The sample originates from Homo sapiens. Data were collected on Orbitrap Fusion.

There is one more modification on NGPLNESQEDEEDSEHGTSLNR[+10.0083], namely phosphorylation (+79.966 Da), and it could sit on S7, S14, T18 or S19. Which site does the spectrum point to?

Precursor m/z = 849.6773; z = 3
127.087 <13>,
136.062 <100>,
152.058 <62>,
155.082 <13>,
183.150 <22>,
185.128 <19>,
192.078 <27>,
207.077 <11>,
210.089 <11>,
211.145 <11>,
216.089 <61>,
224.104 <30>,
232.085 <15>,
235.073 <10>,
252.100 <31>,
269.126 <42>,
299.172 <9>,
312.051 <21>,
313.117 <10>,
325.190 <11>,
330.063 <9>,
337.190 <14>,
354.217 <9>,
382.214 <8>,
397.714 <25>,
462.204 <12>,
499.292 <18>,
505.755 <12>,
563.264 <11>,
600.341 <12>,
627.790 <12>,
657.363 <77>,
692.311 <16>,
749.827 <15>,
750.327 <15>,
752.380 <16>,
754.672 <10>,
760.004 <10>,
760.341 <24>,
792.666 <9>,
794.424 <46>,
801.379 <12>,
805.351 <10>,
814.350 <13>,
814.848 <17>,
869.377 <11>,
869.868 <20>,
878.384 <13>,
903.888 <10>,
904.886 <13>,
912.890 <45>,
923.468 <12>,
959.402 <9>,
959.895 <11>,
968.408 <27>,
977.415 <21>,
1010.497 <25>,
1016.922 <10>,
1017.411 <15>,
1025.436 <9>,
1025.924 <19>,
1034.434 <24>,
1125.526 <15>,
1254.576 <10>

site: S7 | peptide: NGPLNES[+79.9663]QEDEEDSEHGTSLNR[+10.0083]. The ion evidence from y12++ at 692.311, y9 at 1010.497 and y10 at 1125.526 matches a modified S7 and not a modification on S14. Ion evidence (y7++ at 397.714, y6 at 657.363 and y7 at 794.424) fits S7, not T18. Modification at S7 explains y7++ at 397.714, y6 at 657.363 and y7 at 794.424; modification at S19 does not.

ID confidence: confident
Assignments:
185.128: y1
299.172: y2
499.292: y4
600.341: y5
657.363: y6
794.424: y7
397.714: y7++
923.468: y8
1010.497: y9
505.755: y9++
1125.526: y10
563.264: y10++
1254.576: y11
627.790: y11++
692.311: y12++
749.827: y13++
814.350: y14++
878.384: y15++
792.666: y20+++
269.126: b3
382.214: b4
805.351: y14-H2O++
869.377: y15-H2O++
869.868: y15-NH3++
912.890: y16-H3PO4++
977.415: y17-H3PO4++
1034.434: y18-H3PO4++
252.100: b3-NH3
354.217: a4
127.087: int. GP-CO
155.082: int. GP
183.150: int. PL-CO
211.145: int. PL
325.190: int. PLN
750.327: y13++ isotope
814.848: y14++ isotope